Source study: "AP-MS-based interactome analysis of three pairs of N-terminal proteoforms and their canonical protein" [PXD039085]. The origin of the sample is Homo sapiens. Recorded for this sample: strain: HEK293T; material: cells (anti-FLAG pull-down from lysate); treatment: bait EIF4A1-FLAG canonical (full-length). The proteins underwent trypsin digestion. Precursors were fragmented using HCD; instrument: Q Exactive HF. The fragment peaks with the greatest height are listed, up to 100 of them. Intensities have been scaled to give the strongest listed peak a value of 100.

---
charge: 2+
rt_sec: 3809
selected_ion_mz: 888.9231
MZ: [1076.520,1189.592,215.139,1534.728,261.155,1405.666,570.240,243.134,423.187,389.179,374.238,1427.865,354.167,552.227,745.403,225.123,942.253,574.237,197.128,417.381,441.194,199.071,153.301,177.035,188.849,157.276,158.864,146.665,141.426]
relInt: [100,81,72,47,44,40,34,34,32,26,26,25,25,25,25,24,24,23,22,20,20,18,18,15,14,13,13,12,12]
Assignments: 261.155: y2, 374.238: y3, 745.403: y6, 1076.520: y9, 1189.592: y10, 1405.666: y12, 1534.728: y13, 243.134: b2, 225.123: b2-H2O, 354.167: b3-H2O, 441.194: b4-H2O, 570.240: b5-H2O, 215.139: a2
Call: EIESEIDSEEELINK
ID confidence: near certain
Lower-ranked matches: n/a
Mass error: +0.2 ppm; Matched intensity: 65%; Protein match: DNA replication licensing factor MCM6 (MCM6, Q14566); Residues: 755-769; Protein's organism: Homo sapiens; Stretches of unproven order: E1-I2, S4-E5, D7-E9, E10-L12, N14-K15